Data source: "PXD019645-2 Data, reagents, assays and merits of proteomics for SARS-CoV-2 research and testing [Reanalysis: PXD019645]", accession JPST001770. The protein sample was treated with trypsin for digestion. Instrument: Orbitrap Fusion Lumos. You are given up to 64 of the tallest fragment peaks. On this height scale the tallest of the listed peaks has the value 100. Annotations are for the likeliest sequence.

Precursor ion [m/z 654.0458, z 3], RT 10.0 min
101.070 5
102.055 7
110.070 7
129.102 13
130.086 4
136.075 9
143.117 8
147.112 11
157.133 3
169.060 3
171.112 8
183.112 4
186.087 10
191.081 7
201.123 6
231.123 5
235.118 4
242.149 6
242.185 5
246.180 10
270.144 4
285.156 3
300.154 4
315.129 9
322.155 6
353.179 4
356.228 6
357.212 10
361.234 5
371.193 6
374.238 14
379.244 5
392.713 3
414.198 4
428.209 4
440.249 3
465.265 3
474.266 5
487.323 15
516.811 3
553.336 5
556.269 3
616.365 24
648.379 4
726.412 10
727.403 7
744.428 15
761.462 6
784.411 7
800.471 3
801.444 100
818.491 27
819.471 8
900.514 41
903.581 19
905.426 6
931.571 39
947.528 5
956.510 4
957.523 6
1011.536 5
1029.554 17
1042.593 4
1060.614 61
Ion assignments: 147.112 (y1 +K), 246.180 (y2 +V), 374.238 (y3 +Q), 487.323 (y4 +I), 616.365 (y5 +E), 744.428 (y6 +Q), 801.444 (y7 +G), 900.514 (y8 +V), 1029.554 (y9 +E), 242.185 (b2 +IK), 379.244 (b3 +H), 648.379 (b6 +PTA), 761.462 (b7 +L), 818.491 (b8 +G), 931.571 (b9 +L), 1060.614 (b10 +E), 129.102 (y1-18), 130.086 (y1-17), 356.228 (y3-18), 357.212 (y3-17), 726.412 (y6-18), 727.403 (y6-17), 784.411 (y7-17), 392.713 (y7-17(2+)), 1011.536 (y9-18), 361.234 (b3-18), 800.471 (b8-18), 1042.593 (b10-18), 903.581 (a9), 143.117 (int. LG-28), 171.112 (int. LG), 186.087 (int. GQ), 235.118 (int. HP), 242.149 (int. IQ), 270.144 (int. PTA), 285.156 (int. VGQ), 300.154 (int. GLE), 315.129 (int. GQE), 353.179 (int. QEI-18), 371.193 (int. QEI), 414.198 (int. EVGQ), 440.249 (int. PTALG), 553.336 (int. PTALGL), 101.070 (immonium Q), 102.055 (immonium E), 110.070 (immonium H)
First choice: IKHPTALGLEVGQEIQVK
Confidence: almost certain, 99%
Modifications: none
Matched intensity: 86%
Cleavages seen: 14 of 17
Precursor neutral mass: 1959.116 Da